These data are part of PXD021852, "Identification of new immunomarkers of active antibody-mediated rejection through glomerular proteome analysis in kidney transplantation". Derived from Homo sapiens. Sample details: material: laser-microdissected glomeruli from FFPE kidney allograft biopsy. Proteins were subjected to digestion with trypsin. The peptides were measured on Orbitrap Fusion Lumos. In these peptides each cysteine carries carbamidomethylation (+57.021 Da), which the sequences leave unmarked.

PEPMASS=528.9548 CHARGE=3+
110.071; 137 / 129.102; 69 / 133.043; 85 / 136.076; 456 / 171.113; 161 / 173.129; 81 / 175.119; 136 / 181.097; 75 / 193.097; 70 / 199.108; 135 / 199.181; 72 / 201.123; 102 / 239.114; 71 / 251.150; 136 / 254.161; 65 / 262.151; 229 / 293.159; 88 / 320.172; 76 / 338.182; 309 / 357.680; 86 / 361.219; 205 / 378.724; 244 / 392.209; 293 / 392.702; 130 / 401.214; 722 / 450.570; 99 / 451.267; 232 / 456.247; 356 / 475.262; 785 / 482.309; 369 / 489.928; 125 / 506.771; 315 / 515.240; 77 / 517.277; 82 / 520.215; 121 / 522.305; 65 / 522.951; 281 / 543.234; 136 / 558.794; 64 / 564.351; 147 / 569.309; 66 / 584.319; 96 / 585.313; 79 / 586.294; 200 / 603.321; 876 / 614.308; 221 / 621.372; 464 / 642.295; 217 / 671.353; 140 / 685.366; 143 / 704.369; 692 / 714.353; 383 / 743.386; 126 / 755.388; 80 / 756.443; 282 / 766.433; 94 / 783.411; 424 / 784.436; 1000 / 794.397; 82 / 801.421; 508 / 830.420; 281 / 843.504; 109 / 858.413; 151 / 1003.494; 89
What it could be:
- VTHLLGYPTQNVSR (99%)
PTMs: none
Molecular formula: C70H113N21O21
Precursor error: +0.4 ppm
Explained intensity: 68%
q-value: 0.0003
Observed mass: 1583.843 Da
Explained peaks:
imm. H: 110.071
imm. Y: 136.076
int(LG): 171.113
a2: 173.129
y1: 175.119
int(PT-H2O): 181.097
int(PT): 199.108
b2: 201.123
int(TH): 239.114
int(HL): 251.150
y2: 262.151
y5-H2O^2: 293.159
b3-H2O: 320.172
b3: 338.182
y3: 361.219
y7-H2O^2: 392.209
y7-NH3^2: 392.702
y7^2: 401.214
b4: 451.267
y4: 475.262
precursor-H2O^3: 522.951
y10-H2O^2: 558.794
b5: 564.351
y5-H2O: 585.313
y5-NH3: 586.294
y5: 603.321
b6: 621.372
y6: 704.369
a7: 756.443
y7-H2O: 783.411
b7: 784.436
y7: 801.421
y9-H2O: 1003.494